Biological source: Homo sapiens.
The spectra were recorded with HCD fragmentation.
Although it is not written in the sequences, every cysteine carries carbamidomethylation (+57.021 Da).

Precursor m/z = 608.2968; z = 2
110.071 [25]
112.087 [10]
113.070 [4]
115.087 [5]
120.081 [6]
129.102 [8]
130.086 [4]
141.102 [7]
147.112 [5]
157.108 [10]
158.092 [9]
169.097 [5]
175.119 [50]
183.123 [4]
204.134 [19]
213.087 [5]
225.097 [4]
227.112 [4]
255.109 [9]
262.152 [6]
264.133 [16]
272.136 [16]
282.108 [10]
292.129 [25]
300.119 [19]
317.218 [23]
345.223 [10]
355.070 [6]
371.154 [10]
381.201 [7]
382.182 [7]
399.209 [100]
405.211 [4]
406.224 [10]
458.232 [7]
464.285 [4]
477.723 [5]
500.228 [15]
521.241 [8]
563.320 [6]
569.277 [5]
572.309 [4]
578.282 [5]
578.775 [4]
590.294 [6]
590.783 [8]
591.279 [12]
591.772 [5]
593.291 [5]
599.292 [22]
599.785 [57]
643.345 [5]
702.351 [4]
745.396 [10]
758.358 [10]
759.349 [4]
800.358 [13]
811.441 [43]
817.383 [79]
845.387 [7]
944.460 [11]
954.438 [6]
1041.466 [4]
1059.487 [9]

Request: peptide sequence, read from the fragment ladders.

In neutral form, the 2+ precursor at m/z 608.2968 has a mass of 1214.579 Da.

From a start of water plus a proton (19.018), the y ions read from the C-terminal end:
y1 175.119: +156.101 = R
y2 262.152: +87.033 = S
y3 399.209: +137.057 = H
y? 758.358: +359.149 = a gap, not read here
y? 845.387: +87.029 = S
y? 944.460: +99.073 = V
y? 1059.487: +115.027 = D
Interval from the last y ion to the full peptide (MH+): 156.10 = R

Reading the b ions from the N-terminus, with a proton (1.007) as the start:
b2 272.136: +271.129 = a gap that fits D + R (order open)
b? 458.232: +186.096 = a gap that fits W, or S + V (order open)
b? 702.351: +244.119 = a gap that fits F + P, or L/I + M (order open)
b? 817.383: +115.032 = D
b? 954.438: +137.055 = H
b? 1041.466: +87.028 = S
The gap from the last b ion to the whole peptide (MH+, less water) is 156.11, which corresponds to R

That gives RDVS[244.119 Da]DHSR; these steps do not settle the rest.

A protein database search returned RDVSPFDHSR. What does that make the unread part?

244.119 Da is PF, whose residues add up to 244.121.
The peptide's calculated mass is 1214.579 Da.

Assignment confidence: 0.99
Annotation:
- immonium H, 110.071
- immonium R-NH3, 112.087
- immonium F, 120.081
- y1-H2O, 157.108
- y1-NH3, 158.092
- y1, 175.119
- int HS, 225.097
- b2-NH3, 255.109
- y2, 262.152
- b2, 272.136
- y3-H2O, 381.201
- y3-NH3, 382.182
- y3, 399.209
- b4, 458.232
- b8^2+, 477.723
- b9^2+, 521.241
- precursor-H2O^2+, 599.292
- precursor-NH3^2+, 599.785
- b6, 702.351
- y6, 758.358
- b7-NH3, 800.358
- b7, 817.383
- y7, 845.387
- y8, 944.460
- b8, 954.438
- b9, 1041.466
- y9, 1059.487